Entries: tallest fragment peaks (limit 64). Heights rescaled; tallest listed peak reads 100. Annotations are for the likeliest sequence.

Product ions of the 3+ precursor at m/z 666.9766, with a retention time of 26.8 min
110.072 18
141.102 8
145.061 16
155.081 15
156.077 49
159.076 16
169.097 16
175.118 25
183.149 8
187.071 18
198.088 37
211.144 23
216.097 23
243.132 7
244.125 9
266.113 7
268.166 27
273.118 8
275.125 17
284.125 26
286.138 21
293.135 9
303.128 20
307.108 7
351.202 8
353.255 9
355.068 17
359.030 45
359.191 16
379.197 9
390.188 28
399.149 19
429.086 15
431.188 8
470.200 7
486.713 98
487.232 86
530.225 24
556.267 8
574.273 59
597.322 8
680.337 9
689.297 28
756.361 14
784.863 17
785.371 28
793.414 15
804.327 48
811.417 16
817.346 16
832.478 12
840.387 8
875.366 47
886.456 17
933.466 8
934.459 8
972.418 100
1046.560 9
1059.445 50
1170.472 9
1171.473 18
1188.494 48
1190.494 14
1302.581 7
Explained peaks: 156.077 = y1, 293.135 = y2, 390.188 = y3, 487.232 = y4, 244.125 = y4++, 574.273 = y5, 689.297 = y6, 804.327 = y7, 875.366 = y8, 972.418 = y9, 486.713 = y9++, 1059.445 = y10, 530.225 = y10++, 1188.494 = y11, 756.361 = y14++, 784.863 = y15++, 145.061 = b2, 216.097 = b3, 303.128 = b4, 431.188 = b5, 811.417 = b9, 275.125 = y2-H2O, 556.267 = y5-H2O, 1170.472 = y11-H2O, 840.387 = y16-NH3++, 198.088 = b3-H2O, 470.200 = b6-H2O, 680.337 = b8-H2O, 793.414 = b9-H2O, 141.102 = int(PA-CO), 155.081 = int(GP), 159.076 = int(SA), 169.097 = int(PA), 183.149 = int(PL-CO), 187.071 = int(AD), 211.144 = int(PL), 243.132 = int(IE), 268.166 = int(GPL), 273.118 = int(SQG), 284.125 = int(PAD), 399.149 = int(PADD), 110.072 = Imm-H, 785.371 = y15++ iso1
Sequence: GSASQGPLIESPADDSPPHH, probability 0.99
Formula: C84H127N25O32 | Precursor error: +0.0 ppm | Matched intensity: 79% | Cleavages seen: 16 of 19 | Species: Homo sapiens

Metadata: Derived from Homo sapiens. Peptide fragmentation: HCD.